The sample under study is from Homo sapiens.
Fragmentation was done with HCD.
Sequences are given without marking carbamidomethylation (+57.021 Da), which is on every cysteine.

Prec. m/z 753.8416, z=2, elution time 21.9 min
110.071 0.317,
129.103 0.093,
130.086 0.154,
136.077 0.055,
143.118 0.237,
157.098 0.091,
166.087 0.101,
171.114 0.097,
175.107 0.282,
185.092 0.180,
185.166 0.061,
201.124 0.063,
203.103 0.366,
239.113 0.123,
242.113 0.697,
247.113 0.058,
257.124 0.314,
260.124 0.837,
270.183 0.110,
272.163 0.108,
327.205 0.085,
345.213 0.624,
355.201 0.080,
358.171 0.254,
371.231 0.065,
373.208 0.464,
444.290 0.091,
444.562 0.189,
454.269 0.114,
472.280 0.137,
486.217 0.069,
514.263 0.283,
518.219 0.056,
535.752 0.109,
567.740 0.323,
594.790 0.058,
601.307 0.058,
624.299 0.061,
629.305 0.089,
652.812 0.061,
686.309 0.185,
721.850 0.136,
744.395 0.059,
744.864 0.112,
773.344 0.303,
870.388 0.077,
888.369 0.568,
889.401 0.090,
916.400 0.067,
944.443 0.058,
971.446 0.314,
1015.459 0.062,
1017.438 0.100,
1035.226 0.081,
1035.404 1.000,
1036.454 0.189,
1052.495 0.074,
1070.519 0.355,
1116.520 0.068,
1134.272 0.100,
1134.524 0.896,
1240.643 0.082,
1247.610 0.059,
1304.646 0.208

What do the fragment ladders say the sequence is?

Taking the precursor at m/z 753.8416 with its charge of 2+, we get a neutral mass of 1505.669 Da.

y-ion ladder, read starting at the C-terminus, from H2O plus a proton (19.018):
y2 257.124: +238.106 = possibly H + T (order not shown)
y3 358.171: +101.047 = T
y? 514.263: +156.092 = possibly R, or G + V (order not shown)
y? 686.309: +172.046 = possibly D + G (order not shown)
y? 773.344: +87.035 = S
y? 888.369: +115.025 = D
y? 1035.404: +147.035 = M(+15.99)
Beyond the last y ion, up to the whole peptide (MH+): 471.27 = a stretch of undetermined residues

b ions read from the N-terminal end; the starting point is a proton (1.007):
b2 203.103: +202.096 = possibly A + M, or T + T (order not shown)
b3 260.124: +57.021 = G
b4 373.208: +113.084 = L/I
b5 472.280: +99.072 = V

The steps fix (202.096 Da)GLVM(ox)DS(172.046 Da)(156.092 Da)T(238.106 Da), where a mass stands for residues that they leave open. L stands for leucine or isoleucine, which have the same mass.

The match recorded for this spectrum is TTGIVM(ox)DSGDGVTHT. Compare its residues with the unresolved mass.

Gap 202.096 -> TT (202.095)
Gap 172.046 -> GD (172.048)
Gap 156.092 -> GV (156.090)
Gap 238.106 -> HT (238.107)
Its calculated mass is 1505.667 Da, and the precursor gives 1505.669.

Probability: 99%
What each peak is: 1035.404 y10; 260.124 b3; 242.113 b3-H2O; 345.213 a4; 888.369 y9; 373.208 b4; 203.103 b2; 567.740 y11++; 110.071 imm. H; 257.124 y2; 773.344 y8; 514.263 y5; 175.107 a2; 358.171 y3; 143.118 int(GI-CO); 686.309 y7; 185.092 b2-H2O; 472.280 b5; 239.113 y2-H2O; 454.269 b5-H2O; 270.183 int(GIV); 272.163 int(TGI); 171.114 int(GI); 129.103 int(GV-CO); 157.098 int(GV); 355.201 b4-H2O; 371.231 int(TGIV); 201.124 int(VT); 601.307 b6-H2O; 247.113 int(VM(ox))